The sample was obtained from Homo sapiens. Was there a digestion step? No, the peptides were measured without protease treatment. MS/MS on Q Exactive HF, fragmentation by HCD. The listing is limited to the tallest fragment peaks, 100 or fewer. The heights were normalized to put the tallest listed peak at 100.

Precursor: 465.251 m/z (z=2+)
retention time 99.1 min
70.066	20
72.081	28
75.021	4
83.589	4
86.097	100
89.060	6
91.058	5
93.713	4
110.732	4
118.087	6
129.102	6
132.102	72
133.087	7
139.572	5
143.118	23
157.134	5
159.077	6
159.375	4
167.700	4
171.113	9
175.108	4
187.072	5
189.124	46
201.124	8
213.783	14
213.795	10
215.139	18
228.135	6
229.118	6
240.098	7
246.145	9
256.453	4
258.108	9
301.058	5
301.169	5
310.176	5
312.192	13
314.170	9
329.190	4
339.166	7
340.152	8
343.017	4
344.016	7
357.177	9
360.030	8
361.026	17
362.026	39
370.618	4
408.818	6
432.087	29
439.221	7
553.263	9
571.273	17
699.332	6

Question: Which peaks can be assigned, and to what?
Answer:
y1: 132.102
y2: 189.124
y3: 246.145
b2: 258.108
b3: 357.177
b5: 571.273
y2-H2O: 171.113
y3-H2O: 228.135
b2-H2O: 240.098
b3-H2O: 339.166
b3-NH3: 340.152
b4-NH3: 439.221
b5-H2O: 553.263
int EV-CO: 201.124
int EV: 229.118
int VVD: 314.170
imm V: 72.081
imm L/I: 86.097

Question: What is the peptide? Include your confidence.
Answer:
1) QEVVDLGGL | firm

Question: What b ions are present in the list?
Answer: b2, b3 and b5.

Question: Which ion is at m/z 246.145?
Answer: m/z: 246.145 | Ion: y3 | Description: the last 3 residues (GGL), charge 1+

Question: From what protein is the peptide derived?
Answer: Armadillo repeat-containing protein 6 (ARMC6, Q6NXE6), residues 311 to 319.